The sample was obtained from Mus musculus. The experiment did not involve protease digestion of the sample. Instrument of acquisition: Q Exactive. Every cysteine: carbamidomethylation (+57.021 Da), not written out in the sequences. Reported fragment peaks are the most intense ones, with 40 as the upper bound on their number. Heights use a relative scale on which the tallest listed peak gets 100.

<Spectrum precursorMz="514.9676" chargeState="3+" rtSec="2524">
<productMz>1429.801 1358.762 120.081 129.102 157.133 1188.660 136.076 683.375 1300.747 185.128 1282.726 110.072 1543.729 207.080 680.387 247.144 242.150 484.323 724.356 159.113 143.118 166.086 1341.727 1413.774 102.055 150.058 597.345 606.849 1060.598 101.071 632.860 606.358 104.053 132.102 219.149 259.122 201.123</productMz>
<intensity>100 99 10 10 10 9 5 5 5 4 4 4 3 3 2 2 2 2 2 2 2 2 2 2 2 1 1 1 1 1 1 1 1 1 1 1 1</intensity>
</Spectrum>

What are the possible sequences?
IAGLQARNNARVIF, confident

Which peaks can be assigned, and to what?
1429.801 = y13, 1358.762 = y12, 120.081 = imm F, 157.133 = a2, 1188.660 = y10, 185.128 = b2, 242.150 = b3, 166.086 = y1, 1341.727 = y12-NH3, 1060.598 = y9, 101.071 = imm Q, 632.860 = b12++

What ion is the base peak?
m/z 1429.801 corresponds to y13, i.e. the last 13 residues (AGLQARNNARVIF), charge 1+.

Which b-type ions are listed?
b2, b3 and b12.